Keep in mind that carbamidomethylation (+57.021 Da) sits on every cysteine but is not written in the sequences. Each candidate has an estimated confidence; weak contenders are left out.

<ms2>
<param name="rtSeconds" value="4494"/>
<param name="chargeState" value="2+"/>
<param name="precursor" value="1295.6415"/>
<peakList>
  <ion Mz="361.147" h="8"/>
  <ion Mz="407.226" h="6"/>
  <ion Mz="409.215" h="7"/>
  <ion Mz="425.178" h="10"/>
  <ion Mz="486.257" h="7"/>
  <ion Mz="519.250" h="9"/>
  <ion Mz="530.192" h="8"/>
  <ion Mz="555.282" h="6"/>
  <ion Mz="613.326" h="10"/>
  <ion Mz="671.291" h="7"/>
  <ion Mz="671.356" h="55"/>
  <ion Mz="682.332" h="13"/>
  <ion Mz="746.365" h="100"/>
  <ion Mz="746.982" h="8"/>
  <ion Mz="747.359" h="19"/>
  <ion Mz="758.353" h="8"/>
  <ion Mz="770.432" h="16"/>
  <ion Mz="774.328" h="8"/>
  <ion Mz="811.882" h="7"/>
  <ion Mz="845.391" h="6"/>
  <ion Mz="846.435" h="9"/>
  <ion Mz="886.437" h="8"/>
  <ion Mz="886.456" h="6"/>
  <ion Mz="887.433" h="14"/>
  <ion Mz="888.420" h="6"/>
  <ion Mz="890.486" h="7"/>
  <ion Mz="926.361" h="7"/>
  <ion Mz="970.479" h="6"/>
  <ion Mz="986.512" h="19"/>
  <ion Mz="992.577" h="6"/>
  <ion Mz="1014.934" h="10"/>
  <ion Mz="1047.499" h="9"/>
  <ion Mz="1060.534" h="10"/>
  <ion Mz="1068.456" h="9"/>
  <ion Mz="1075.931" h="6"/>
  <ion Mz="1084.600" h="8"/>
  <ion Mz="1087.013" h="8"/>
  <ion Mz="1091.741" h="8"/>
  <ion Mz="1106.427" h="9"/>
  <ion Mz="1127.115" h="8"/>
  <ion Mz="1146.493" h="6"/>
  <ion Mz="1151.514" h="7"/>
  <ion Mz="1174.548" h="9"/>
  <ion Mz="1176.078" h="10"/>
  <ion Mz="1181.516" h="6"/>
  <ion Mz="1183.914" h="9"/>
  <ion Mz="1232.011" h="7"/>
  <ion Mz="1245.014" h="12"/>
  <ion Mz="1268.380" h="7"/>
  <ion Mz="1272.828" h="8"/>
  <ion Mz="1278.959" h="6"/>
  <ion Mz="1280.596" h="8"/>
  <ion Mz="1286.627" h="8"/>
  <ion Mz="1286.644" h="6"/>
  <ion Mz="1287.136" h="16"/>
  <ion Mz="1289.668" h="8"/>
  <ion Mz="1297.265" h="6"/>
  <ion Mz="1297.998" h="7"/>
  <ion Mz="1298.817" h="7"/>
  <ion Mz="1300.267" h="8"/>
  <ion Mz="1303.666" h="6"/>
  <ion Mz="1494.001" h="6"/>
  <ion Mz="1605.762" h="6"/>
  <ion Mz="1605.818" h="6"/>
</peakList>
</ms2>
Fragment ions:
| m/z | ion |
|---|---|
| 746.365 | y(7) |
| 671.356 | b(6) |
| 770.432 | b(7) +V |
| 986.512 | b(9) +DT |
| 1286.644 | precursor-H2O++ |
| 1287.136 | precursor-NH3++ |
Candidates:
#1 ETELVVVDTPGIFDTEVPNAETSK - weak, 60%
#2 anything else - weak, 40%

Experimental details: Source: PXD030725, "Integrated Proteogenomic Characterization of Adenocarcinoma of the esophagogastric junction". Sample species: Homo sapiens. The peptides result from digestion with trypsin. The mass spectrometer used for acquisition was autoflex.